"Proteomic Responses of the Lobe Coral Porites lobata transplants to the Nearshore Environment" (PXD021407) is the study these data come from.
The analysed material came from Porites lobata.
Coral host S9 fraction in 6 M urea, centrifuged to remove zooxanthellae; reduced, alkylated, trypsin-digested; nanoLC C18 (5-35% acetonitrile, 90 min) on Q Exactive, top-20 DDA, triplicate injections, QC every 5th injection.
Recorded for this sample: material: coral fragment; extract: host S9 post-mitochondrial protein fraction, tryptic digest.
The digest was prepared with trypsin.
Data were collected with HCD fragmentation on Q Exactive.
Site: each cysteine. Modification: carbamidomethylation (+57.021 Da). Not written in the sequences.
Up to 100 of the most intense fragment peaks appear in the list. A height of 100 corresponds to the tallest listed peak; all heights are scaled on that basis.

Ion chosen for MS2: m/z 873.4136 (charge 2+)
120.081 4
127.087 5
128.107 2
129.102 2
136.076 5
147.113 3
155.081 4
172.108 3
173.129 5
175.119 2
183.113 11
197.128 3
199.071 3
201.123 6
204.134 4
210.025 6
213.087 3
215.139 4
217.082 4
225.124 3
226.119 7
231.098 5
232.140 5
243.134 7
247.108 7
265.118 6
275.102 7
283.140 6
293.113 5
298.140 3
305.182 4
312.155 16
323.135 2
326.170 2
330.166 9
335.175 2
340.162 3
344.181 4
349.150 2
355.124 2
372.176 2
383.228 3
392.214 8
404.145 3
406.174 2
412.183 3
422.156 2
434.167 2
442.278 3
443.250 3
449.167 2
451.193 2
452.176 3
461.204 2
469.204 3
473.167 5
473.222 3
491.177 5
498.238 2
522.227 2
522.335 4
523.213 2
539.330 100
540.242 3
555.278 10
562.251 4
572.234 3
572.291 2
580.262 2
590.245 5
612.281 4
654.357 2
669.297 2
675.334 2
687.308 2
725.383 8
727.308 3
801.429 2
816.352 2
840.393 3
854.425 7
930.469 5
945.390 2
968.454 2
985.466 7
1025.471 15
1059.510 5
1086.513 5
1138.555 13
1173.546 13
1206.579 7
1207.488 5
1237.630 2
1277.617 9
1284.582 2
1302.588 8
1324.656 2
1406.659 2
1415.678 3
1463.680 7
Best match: EYESVIGQIDNYGMK
Reliability: very likely
Modified residues: none
Formula: C76H116N18O27S
Matched intensity: 18%
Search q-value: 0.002
Protein: Glycine--tRNA ligase (PLOB_00013462, A0ABN8R6M3)
Protein positions: 248-262
Species: Porites lobata
Observed mass: 1744.813 Da
Residues the ladder does not order: E1-Y2, G13-M14
Peak assignments: y1-H2O at 129.102, imm Y at 136.076, y1 at 147.113, a2 at 265.118, b2-H2O at 275.102, b2 at 293.113, y3 at 335.175, b3-H2O at 404.145, y7-NH3++ at 412.183, b3 at 422.156, b4-H2O at 491.177, y4 at 498.238, b5-H2O at 590.245, y5 at 612.281, y6 at 727.308, y7 at 840.393, y8 at 968.454, y9 at 1025.471, y10 at 1138.555, y11 at 1237.630, y12 at 1324.656